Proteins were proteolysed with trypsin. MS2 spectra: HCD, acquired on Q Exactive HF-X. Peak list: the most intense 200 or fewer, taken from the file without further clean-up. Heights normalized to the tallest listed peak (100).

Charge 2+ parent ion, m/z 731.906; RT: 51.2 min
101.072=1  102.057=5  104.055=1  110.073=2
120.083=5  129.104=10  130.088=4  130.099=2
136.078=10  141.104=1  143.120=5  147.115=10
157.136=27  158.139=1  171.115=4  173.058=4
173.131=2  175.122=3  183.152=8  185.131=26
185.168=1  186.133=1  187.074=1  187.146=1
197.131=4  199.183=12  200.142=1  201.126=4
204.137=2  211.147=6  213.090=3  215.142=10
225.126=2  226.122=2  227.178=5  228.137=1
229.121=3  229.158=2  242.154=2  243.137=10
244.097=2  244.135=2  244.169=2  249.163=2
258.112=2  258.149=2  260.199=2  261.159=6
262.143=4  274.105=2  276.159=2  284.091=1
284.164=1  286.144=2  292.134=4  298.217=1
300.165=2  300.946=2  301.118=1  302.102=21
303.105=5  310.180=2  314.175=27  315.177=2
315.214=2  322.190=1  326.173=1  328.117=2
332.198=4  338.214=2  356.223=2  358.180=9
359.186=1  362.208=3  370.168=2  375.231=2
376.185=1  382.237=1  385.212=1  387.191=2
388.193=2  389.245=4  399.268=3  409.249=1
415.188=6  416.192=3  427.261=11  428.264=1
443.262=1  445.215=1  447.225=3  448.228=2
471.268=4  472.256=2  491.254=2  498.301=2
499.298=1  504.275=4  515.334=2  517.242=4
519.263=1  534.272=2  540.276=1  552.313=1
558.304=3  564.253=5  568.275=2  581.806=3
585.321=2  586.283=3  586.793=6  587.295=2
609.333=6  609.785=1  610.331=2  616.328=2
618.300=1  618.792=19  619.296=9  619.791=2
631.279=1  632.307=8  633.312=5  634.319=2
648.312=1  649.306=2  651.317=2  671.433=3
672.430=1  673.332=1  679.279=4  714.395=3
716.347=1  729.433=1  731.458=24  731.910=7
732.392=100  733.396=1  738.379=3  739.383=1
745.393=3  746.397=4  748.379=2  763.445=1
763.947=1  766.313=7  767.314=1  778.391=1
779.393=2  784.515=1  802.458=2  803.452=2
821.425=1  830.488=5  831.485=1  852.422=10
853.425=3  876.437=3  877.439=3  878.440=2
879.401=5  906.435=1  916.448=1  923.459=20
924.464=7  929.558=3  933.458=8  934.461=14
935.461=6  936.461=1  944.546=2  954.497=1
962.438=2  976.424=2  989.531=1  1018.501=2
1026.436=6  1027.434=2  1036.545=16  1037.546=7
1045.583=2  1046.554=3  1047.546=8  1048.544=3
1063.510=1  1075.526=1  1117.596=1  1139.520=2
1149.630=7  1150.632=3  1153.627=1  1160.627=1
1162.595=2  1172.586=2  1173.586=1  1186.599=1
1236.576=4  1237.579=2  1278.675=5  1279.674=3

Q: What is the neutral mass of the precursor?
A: Applying (m/z − 1.00728) × 2 yields 1461.797 Da.

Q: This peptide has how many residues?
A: 13 amino acid residues.

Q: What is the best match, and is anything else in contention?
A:
1. AIEILANEGYLEK (prob. 99%)

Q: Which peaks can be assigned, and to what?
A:
157.136  a2
314.175  b3
185.131  b2
923.459  y8
1036.545  y9
427.261  b4
136.078  immonium Y
147.115  y1
129.104  y1-H2O
852.422  y7
1037.546  y9+i
924.464  y8+i
1149.630  y10
609.333  y5
1278.675  y11
102.057  immonium E
130.088  y1-NH3
389.245  y3
738.379  y6
853.425  y7+i
399.268  a4
1150.632  y10+i
1279.674  y11+i
356.223  internal-IEI
338.214  internal-IEI-H2O
276.159  y2
258.149  y2-H2O
315.177  b3+i
610.331  y5+i
301.118  internal-NEG
906.435  y8-NH3
552.313  y4
298.217  internal-ILA
739.383  y6+i
158.139  a2+i
186.133  b2+i
428.264  b4+i
409.249  b4-H2O